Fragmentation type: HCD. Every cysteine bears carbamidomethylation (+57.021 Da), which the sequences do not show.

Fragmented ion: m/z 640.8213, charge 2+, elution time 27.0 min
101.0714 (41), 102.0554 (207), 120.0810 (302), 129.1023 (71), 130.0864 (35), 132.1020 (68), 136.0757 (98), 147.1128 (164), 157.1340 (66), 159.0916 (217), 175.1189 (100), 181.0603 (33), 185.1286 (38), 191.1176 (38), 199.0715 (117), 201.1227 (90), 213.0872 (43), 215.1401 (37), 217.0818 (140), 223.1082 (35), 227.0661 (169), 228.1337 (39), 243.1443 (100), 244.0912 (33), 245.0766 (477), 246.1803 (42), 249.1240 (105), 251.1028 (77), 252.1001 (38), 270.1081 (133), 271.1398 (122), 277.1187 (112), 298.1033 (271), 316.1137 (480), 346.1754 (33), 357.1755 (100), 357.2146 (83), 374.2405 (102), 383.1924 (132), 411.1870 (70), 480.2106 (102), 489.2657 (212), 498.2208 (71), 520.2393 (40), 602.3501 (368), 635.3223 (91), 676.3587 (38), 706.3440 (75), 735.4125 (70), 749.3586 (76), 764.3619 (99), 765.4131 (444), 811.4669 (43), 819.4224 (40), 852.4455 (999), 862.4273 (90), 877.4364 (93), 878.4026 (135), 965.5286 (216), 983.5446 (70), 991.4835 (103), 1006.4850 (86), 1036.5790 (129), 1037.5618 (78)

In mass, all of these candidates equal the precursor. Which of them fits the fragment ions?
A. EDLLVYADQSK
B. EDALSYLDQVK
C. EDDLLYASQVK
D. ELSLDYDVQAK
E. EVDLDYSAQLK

Option B: EDALSYLDQVK.

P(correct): 0.99
Labelled peaks: [(147.1128, "y1 +K"), (246.1803, "y2 +V"), (374.2405, "y3 +Q"), (489.2657, "y4 +D"), (602.3501, "y5 +L"), (765.4131, "y6 +Y"), (852.4455, "y7 +S"), (965.5286, "y8 +L"), (245.0766, "b2 +ED"), (316.1137, "b3 +A"), (129.1023, "y1-H2O"), (130.0864, "y1-NH3"), (357.2146, "y3-NH3"), (227.0661, "b2-H2O"), (298.1033, "b3-H2O"), (411.1870, "b4-H2O"), (498.2208, "b5-H2O"), (102.0554, "a1"), (217.0818, "a2"), (157.1340, "internal-AL-CO"), (185.1286, "internal-AL"), (201.1227, "internal-LS"), (223.1082, "internal-SY-CO"), (228.1337, "internal-QV"), (244.0912, "internal-DQ"), (251.1028, "internal-SY"), (357.1755, "internal-LDQ"), (520.2393, "internal-YLDQ"), (101.0714, "imm. Q"), (136.0757, "imm. Y")]